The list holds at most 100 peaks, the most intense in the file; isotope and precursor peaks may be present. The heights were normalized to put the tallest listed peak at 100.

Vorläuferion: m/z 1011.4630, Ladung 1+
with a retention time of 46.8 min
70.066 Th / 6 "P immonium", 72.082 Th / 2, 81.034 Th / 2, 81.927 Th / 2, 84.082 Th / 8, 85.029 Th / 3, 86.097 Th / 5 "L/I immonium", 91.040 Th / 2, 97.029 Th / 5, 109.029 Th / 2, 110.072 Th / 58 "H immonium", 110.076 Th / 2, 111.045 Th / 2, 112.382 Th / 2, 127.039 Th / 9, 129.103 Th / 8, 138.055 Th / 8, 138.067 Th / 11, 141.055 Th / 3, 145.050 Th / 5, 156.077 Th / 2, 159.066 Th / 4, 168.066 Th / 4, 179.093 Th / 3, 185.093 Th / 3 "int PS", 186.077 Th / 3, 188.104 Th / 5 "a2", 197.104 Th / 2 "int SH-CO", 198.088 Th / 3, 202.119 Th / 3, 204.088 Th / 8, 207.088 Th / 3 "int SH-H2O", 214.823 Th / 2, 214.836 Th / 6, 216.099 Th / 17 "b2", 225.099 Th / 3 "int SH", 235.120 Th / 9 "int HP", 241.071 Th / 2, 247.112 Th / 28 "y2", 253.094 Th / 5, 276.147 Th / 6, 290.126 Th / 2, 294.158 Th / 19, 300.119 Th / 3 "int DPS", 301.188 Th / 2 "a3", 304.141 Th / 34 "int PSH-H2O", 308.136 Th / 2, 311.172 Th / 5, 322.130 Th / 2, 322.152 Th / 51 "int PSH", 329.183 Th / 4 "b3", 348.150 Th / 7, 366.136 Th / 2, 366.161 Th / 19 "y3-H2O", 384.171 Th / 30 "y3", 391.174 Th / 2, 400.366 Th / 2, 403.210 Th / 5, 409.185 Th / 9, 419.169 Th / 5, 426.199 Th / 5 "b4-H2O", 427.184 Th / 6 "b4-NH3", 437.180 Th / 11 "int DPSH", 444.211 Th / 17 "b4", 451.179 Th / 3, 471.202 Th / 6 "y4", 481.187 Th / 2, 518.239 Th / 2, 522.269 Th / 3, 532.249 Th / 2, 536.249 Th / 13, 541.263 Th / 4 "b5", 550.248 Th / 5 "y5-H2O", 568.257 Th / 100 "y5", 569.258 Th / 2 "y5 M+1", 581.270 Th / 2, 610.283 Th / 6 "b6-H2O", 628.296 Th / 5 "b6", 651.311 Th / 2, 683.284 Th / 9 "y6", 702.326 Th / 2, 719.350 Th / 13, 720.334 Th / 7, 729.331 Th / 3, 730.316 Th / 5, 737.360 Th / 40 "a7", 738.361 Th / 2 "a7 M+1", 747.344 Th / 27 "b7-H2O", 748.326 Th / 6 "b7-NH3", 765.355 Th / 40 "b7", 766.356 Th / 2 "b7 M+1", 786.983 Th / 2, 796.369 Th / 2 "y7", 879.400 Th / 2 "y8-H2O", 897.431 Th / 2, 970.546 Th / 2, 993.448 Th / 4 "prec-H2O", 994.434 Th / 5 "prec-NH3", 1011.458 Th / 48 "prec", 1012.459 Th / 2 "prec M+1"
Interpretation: NTIDPSHPM
Conf.: high
Other contenders: nothing close
Mods: none | Formula: C42H66N12O15S | Calculated monoisotopic mass: 1010.4491 Da | Precursor error: +6.5 ppm | Cleavages seen: 6 of 8 | Protein's organism: Homo sapiens | Neutral mass: 1010.456 Da

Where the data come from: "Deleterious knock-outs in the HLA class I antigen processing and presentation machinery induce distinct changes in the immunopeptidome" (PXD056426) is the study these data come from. Sample species: Homo sapiens. Sample conditions: strain: HAP1; material: cultured cells; extract: HLA class I immunopeptides (W6/32 immunoprecipitation). The analysis was done without digesting the sample with a protease. The instrument was Q Exactive HF, and the fragmentation method was HCD.